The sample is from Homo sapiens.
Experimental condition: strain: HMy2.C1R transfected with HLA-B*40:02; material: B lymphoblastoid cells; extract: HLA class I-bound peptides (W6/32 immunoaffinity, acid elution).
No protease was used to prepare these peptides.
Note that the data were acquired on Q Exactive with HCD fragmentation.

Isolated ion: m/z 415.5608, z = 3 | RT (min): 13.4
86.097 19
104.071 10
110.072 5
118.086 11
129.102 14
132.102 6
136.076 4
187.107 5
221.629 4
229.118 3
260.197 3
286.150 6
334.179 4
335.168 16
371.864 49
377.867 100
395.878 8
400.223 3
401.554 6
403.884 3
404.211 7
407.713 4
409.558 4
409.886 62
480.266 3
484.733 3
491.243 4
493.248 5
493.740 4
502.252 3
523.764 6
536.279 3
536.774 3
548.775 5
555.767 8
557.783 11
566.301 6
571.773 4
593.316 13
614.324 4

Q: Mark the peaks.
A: immonium L/I at 86.097, y1 at 132.102, b3²⁺ at 221.629, y2 at 260.197, b2 at 286.150, parent-H2O³⁺ at 409.558, parent-NH3³⁺ at 409.886, y7²⁺ at 480.266, b7-NH3²⁺ at 484.733, b7²⁺ at 493.248, y8-NH3²⁺ at 536.279, b8-NH3²⁺ at 548.775

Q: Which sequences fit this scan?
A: REREEREKL (prob. 0.99)

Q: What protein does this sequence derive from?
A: Putative RNA-binding protein Luc7-like 2 (LUC7L2, Q9Y383), residues 250 to 258.

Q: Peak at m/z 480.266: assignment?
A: m/z 480.266 corresponds to y7²⁺, i.e. the last 7 residues (REEREKL), charge 2+.